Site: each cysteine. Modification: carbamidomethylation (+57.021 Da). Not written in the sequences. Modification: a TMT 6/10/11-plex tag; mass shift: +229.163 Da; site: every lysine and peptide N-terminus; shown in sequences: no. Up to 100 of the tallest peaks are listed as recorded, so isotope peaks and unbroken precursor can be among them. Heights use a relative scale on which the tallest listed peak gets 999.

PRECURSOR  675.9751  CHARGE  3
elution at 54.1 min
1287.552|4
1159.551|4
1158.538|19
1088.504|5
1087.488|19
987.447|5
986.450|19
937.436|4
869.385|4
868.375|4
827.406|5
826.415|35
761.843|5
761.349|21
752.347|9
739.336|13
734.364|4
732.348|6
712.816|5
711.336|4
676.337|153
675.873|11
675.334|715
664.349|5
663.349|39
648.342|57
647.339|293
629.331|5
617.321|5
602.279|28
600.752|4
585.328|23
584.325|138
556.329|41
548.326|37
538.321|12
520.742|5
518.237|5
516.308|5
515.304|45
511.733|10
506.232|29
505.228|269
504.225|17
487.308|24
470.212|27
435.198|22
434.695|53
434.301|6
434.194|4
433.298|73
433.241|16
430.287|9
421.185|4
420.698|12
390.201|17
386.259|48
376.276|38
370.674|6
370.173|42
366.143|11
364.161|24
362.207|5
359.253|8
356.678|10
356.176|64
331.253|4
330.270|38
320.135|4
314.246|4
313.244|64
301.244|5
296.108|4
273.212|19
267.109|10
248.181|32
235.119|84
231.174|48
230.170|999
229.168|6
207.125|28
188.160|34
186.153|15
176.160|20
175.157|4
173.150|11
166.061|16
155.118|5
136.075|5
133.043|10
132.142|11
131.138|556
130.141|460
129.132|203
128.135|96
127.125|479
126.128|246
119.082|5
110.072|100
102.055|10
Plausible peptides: {"CDPHEATCYDDGK": "confident"}
Mods: only the fixed ones
Elemental formula: C78[13C]8H130N20[15N]2O30S2
Share of listed intensity explained: 66%
Bonds covered: 12 of 12
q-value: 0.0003
Organism: Felis catus
Measured neutral mass: 2024.903 Da
Order not fixed by the main ion series: none
Assignments:
ion	m/z
immonium E	102.055
immonium H	110.072
tag reporter	126.128
tag reporter	127.125
tag reporter	128.135
tag reporter	129.132
tag reporter	130.141
tag reporter	131.138
tag reporter M+1	132.142
immonium C(cam)	133.043
immonium Y	136.075
tag ion	230.170
tag ion M+1	231.174
y1-NH3	359.253
a1	362.207
int. PHE	364.161
b4²⁺	370.173
b4²⁺ M+1	370.674
y1	376.276
b1	390.201
y2	433.298
y2 M+1	434.301
b5²⁺	434.695
int. PHEA	435.198
b6²⁺	470.212
b2	505.228
b2 M+1	506.232
b7-H2O²⁺	511.733
b7²⁺	520.742
y3	548.326
b8²⁺	600.752
b3	602.279
y4	663.349
y4 M+1	664.349
y10²⁺	712.816
b4	739.336
y11-H2O²⁺	752.347
y11²⁺	761.349
y5	826.415
b5	868.375
b5 M+1	869.385
y6	986.450
y6 M+1	987.447
y7	1087.488
y8	1158.538
y8 M+1	1159.551
y9	1287.552

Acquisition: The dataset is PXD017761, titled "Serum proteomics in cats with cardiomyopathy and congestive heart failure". The material is from Felis catus. Experimental condition: material: serum. Enzyme used for proteolysis: trypsin. Tandem mass spectra were obtained on Q Exactive.